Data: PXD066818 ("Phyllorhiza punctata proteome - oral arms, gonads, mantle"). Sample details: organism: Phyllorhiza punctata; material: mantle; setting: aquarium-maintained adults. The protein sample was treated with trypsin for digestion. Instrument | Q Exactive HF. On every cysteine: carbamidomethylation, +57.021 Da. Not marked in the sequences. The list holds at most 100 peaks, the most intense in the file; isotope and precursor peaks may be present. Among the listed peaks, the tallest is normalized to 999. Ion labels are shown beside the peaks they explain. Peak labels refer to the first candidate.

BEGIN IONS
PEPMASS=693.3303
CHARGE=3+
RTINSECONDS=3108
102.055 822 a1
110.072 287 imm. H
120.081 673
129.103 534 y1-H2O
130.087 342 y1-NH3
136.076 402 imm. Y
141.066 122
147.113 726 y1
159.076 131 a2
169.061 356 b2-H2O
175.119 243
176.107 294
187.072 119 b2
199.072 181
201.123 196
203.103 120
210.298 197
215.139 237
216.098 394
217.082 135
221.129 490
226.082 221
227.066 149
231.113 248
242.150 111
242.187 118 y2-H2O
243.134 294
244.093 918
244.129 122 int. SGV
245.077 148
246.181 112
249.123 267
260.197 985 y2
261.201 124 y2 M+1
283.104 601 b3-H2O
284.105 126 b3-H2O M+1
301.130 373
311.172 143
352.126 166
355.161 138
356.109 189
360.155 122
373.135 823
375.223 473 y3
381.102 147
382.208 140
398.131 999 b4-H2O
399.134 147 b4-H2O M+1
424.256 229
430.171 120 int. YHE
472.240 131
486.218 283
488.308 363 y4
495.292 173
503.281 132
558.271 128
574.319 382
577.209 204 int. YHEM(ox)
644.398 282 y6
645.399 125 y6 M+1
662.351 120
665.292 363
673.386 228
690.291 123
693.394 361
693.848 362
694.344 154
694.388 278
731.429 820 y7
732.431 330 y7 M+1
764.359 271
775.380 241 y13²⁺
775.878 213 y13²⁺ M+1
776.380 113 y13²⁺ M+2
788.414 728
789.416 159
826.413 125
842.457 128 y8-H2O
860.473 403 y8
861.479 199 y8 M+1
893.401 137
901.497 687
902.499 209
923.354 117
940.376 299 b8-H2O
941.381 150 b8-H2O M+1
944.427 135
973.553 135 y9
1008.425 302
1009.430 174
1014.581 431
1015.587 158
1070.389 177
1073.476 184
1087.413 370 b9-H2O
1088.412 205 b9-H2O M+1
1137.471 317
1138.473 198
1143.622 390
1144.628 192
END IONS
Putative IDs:
  EGNDLYHEM(ox)IESGVIDLK | near certain
Modified residues: oxidation on M9
Chemical formula: C89H140N22O33S
Monoisotopic mass: 2076.9674 Da
Cleavages seen: 10 of 17
Measured neutral mass: 2076.969 Da
Residues the ladder does not order: E1-G2, N3-L5, Y6-M9, G13-V14